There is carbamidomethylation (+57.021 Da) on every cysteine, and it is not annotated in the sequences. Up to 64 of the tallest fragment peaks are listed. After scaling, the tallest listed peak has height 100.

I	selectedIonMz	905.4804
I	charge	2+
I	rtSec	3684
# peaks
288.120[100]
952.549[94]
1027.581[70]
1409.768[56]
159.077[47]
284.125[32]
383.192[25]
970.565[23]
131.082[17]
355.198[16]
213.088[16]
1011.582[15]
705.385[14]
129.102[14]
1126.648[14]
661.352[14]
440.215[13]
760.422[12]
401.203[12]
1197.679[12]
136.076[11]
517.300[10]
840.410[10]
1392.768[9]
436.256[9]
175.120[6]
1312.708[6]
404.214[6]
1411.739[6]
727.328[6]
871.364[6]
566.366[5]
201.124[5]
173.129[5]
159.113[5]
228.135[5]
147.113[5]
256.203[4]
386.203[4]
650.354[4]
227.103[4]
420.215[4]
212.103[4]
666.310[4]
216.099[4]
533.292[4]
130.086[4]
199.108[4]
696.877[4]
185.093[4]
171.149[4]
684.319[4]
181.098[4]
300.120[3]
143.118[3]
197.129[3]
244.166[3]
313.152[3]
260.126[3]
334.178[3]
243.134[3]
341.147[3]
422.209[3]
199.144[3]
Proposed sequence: no confident match

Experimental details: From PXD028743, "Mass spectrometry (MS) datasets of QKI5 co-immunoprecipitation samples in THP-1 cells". Sampled organism(s): Homo sapiens. Recorded for this sample: strain: THP-1; material: nuclear lysate; treatment: anti-QKI5 immunoprecipitation. Protease for the digest: trypsin. Spectra were acquired by HCD fragmentation; the instrument was Q Exactive.